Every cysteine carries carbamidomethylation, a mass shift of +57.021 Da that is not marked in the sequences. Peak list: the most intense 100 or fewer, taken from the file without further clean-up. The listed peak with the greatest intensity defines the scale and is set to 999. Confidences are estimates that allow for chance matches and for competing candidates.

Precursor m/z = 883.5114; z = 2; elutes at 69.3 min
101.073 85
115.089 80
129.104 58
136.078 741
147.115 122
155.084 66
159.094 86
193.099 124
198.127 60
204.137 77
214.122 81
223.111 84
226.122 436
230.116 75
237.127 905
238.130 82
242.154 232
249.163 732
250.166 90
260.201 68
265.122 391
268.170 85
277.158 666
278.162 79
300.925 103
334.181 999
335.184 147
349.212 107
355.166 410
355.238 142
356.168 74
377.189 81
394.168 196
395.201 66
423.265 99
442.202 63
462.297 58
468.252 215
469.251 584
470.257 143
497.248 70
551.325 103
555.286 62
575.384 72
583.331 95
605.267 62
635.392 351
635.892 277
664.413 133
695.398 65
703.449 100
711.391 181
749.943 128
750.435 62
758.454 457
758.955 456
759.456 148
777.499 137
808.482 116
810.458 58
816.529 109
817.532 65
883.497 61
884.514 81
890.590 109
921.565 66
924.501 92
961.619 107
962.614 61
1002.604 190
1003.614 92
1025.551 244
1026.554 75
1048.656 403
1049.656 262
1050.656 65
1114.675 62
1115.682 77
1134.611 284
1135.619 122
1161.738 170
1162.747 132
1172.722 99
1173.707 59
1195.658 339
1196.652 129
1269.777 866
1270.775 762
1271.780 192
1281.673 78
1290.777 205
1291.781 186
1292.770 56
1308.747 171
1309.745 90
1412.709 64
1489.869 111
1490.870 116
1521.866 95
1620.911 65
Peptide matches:
  YLGYPGLWLQLLTTK	0.99
Modified residues: none
Formula: C87H132N18O21
Calculated mass: 1764.9814 Da
Share of listed intensity explained: 45%
Backbone bonds with an ion: 11 of 14
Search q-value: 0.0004
Precursor neutral mass: 1765.008 Da
Order not shown by the fragments: Y1-L2, G6-L7
Assignments: y1 at 147.115; y3 at 349.212; y4 at 462.297; y5 at 575.384; y6 at 703.449; y7 at 816.529; y8 at 1002.604; y10 at 1172.722; y11 at 1269.777; y11++ at 635.392; y13 at 1489.869; b2 at 277.158; b3 at 334.181; b4 at 497.248; y1-H2O at 129.104; a2 at 249.163; a4 at 469.251; internal-PGL at 268.170; internal-LQL at 355.238; internal-PGLWLQ at 695.398; immonium Q at 101.073; immonium Y at 136.078; immonium W at 159.094; a2 isotope at 250.166; b2 isotope at 278.162; b3 isotope at 335.184; a4 isotope at 470.257; y11++ isotope at 635.892; y7 isotope at 817.532; y8 isotope at 1003.614; y11 isotope at 1270.775; y11 2nd isotope at 1271.780; y13 isotope at 1490.870

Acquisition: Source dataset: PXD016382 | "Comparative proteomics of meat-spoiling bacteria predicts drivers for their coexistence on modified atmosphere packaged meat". Enzyme used for proteolysis: trypsin. Fragmentation by HCD; spectra measured on Q Exactive HF-X.